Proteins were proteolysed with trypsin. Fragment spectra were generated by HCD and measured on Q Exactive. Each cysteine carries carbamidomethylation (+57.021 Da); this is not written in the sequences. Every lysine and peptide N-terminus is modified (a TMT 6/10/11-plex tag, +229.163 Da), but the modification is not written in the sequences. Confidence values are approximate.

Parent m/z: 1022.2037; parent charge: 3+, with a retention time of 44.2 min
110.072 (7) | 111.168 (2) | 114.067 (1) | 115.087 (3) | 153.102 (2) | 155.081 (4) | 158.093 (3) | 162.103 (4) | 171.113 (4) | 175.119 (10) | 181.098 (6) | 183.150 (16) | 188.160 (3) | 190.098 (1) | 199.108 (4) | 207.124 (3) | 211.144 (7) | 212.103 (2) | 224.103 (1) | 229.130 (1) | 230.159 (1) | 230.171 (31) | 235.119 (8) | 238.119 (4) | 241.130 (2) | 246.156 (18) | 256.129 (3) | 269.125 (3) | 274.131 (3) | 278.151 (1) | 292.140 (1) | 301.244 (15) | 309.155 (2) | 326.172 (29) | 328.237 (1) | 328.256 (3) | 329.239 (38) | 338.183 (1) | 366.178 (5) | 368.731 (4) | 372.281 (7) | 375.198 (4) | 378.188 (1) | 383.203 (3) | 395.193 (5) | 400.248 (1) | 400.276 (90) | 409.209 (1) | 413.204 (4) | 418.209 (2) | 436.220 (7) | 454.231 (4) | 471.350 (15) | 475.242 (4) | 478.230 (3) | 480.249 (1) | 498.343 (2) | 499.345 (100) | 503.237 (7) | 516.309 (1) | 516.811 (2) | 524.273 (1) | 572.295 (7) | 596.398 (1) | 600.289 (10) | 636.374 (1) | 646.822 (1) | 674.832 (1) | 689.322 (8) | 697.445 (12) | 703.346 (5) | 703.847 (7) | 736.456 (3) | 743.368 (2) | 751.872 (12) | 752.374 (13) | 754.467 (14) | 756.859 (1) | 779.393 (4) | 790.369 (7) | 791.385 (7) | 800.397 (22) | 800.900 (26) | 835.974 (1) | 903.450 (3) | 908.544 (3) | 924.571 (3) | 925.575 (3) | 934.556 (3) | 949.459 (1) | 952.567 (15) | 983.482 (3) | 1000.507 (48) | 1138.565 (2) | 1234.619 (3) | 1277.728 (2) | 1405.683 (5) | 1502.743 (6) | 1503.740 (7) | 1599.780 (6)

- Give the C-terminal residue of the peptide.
  R = arginine.

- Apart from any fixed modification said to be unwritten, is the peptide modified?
  No modification to report.

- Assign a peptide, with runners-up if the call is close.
    VAVPTGPTPLDSTPPGGGPHPLTGQEEAR	99%

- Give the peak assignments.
  110.072 -> H immonium | 155.081 -> internal-GP | 158.093 -> y1-NH3 | 171.113 -> internal-AV | 175.119 -> y1 | 181.098 -> internal-PT-H2O | 183.150 -> internal-PL-CO | 199.108 -> internal-PT | 207.124 -> internal-PH-CO | 211.144 -> internal-PL | 212.103 -> internal-PGG | 229.130 -> y2-NH3 | 230.171 -> intact tag | 235.119 -> internal-PH | 238.119 -> internal-PTG-H2O | 246.156 -> y2 | 256.129 -> internal-PTG | 269.125 -> internal-PGGG | 292.140 -> internal-GPH | 301.244 -> a1 | 309.155 -> internal-PPGG | 326.172 -> internal-PLD | 329.239 -> b1 | 366.178 -> internal-PPGGG | 372.281 -> a2 | 375.198 -> y3 | 400.276 -> b2 | 413.204 -> internal-PLDS | 454.231 -> internal-PTGPT | 471.350 -> a3 | 499.345 -> b3 | 503.237 -> internal-PGGGPH | 524.273 -> internal-PTPLD | 596.398 -> b4 | 674.832 -> y13^2 | 689.322 -> y6 | 697.445 -> b5 | 703.346 -> y14^2 | 703.847 -> y14^2+i | 736.456 -> b6-H2O | 751.872 -> y15^2 | 752.374 -> y15^2+i | 754.467 -> b6 | 790.369 -> y7 | 800.397 -> y16^2 | 800.900 -> y16^2+i | 903.450 -> y8 | 924.571 -> a8 | 925.575 -> a8+i | 934.556 -> b8-H2O | 952.567 -> b8 | 983.482 -> y9-NH3 | 1000.507 -> y9 | 1234.619 -> y11 | 1277.728 -> b11 | 1405.683 -> y14 | 1502.743 -> y15 | 1503.740 -> y15+i | 1599.780 -> y16

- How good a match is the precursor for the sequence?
  The mass error is +2.1 ppm, as the calculated m/z is 1022.2015.